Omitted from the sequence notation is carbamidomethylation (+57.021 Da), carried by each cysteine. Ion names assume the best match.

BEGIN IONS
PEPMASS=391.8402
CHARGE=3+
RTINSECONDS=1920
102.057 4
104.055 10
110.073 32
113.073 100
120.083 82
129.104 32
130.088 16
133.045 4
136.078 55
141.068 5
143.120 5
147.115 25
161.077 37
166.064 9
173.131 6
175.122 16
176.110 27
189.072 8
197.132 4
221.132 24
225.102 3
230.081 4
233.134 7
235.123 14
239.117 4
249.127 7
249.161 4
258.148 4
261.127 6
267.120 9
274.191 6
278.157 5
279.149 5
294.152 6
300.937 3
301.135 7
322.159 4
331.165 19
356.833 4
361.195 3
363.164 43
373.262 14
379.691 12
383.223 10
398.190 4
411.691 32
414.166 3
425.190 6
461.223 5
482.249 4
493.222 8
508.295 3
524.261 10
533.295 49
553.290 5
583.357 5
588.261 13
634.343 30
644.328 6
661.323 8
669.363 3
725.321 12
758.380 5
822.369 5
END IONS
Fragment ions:
y1 +K 147.115
y2 +M 278.157
y3 +M[+15.9949] 425.190
y4 +Y 588.261
y5 +H 725.321
y5++ 363.164
y6 +P 822.369
y6++ 411.691
y7++ +Y 493.222
b2 +GM 189.072
y1-H2O 129.104
y1-NH3 130.088
y3-CH4SO 361.195
y4-CH4SO 524.261
y5-CH4SO 661.323
y5-CH4SO++ 331.165
y6-CH4SO 758.380
y6-CH4SO++ 379.691
y7-CH4SO++ 461.223
a2 161.077
internal YPH 398.190
Imm-M 104.055
Imm-H 110.073
Imm-Y 136.078
Candidates: {"GMYPHYM[+15.9949]MK": 0.55, "GMYPHYMM[+15.9949]K": 0.40}
From protein: Glutamine--fructose-6-phosphate aminotransferase [isomerizing] (glmS, A0A2X0QFP9)
Protein positions: 248-256
Organism: Brochothrix thermosphacta
Measured neutral mass: 1172.499 Da

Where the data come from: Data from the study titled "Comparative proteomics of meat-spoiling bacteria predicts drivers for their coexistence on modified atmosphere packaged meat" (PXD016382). The protein sample was treated with trypsin for digestion. Instrument and fragmentation method: Q Exactive HF-X, HCD.